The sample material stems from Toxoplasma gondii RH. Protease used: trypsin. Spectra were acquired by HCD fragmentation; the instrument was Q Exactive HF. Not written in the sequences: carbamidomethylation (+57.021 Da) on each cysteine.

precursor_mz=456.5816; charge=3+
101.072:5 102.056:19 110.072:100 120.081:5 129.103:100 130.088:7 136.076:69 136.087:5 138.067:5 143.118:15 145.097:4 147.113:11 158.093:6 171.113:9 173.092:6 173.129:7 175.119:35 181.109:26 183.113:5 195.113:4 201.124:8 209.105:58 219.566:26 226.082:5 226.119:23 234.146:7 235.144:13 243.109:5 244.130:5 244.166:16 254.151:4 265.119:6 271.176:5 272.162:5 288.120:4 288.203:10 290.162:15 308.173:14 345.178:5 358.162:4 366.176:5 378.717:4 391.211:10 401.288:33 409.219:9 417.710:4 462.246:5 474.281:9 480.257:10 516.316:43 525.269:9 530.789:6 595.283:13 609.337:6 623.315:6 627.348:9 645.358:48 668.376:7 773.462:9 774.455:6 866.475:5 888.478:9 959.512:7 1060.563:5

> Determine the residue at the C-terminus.
The residue is arginine (R).

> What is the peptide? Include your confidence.
HAVTADKEDLIR (0.99)

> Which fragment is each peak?
102.056: immonium E
110.072: immonium H
143.118: AV-28 internal
145.097: TA-28 internal
158.093: y1-17
171.113: AV internal
173.092: TA internal
173.129: VT-28 internal
175.119: y1
181.109: a2
183.113: VT-18 internal
201.124: VT internal
209.105: b2
244.130: DK internal
254.151: AVT-18 internal
271.176: y2-17
272.162: AVT internal
288.120: TAD internal
288.203: y2
290.162: b3-18
308.173: b3
358.162: EDL internal
378.717: y6-17^2
391.211: b4-18
401.288: y3
409.219: b4
417.710: b8-18^2
462.246: b5-18
480.257: b5
516.316: y4
530.789: y9^2
595.283: b6
627.348: y5-18
645.358: y5
773.462: y6
888.478: y7
959.512: y8
1060.563: y9

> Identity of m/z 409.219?
For m/z 409.219, the assignment is b4: the first 4 residues (HAVT), charge 1+.

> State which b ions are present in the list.
b2, b3, b4, b5 and b6.

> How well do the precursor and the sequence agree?
The deviation from the calculated m/z of 456.5808 is +1.8 ppm.